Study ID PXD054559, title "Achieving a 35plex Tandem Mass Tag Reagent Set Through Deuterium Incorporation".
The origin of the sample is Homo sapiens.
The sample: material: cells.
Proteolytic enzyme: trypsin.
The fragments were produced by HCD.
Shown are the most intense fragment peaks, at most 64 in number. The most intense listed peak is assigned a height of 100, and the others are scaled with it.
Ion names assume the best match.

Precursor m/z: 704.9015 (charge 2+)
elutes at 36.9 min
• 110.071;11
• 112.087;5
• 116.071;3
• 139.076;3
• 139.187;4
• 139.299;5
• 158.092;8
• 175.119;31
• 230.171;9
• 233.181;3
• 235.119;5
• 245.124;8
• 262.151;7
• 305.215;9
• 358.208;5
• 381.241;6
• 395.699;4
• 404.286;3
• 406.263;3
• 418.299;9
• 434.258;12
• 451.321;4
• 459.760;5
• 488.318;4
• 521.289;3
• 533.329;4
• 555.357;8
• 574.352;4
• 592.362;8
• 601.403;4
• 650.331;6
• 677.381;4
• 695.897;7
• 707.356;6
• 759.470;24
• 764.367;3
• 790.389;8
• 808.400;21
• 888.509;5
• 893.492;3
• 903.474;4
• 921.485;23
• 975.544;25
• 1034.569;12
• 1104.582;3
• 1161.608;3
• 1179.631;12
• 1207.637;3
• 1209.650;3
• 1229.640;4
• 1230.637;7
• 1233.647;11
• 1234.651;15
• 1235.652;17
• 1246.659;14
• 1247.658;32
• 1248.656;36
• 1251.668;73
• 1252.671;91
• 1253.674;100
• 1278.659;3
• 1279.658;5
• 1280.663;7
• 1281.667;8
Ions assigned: 175.12 [y1 +R]; 262.15 [y2 +S]; 488.32 [y4 +LL]; 601.40 [y5 +L]; 759.47 [y7 +GT]; 888.51 [y8 +E]; 975.54 [y9 +S]; 434.26 [b1 +(+304.21)-E]; 521.29 [b2 +S]; 650.33 [b3 +E]; 707.36 [b4 +G]; 808.40 [b5 +T]; 921.49 [b6 +L]; 1034.57 [b7 +L]; 158.09 [y1-NH3]; 245.12 [y2-NH3]; 358.21 [y3-NH3]; 790.39 [b5-H2O]; 903.47 [b6-H2O]; 406.26 [a1]; 893.49 [a6]; 695.90 [parent-H2O 2+]; 112.09 [R-NH3 immonium]; 305.22 [cleaved tag]
Putative peptide: (+304.21)-ESEGTLLLSR
Estimated confidence: near certain
Alternatives: nothing close
Molecular formula: C54[13C]7H106N14[15N]2O21 | Mass error: -0.7 ppm | Bonds covered: 9 of 9 | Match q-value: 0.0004 | Source protein: Tudor and KH domain-containing protein (TDRKH, Q9Y2W6) | Position in protein: 163-172 | Organism: Homo sapiens | Observed mass: 1407.788 Da | Residues the ladder does not order: none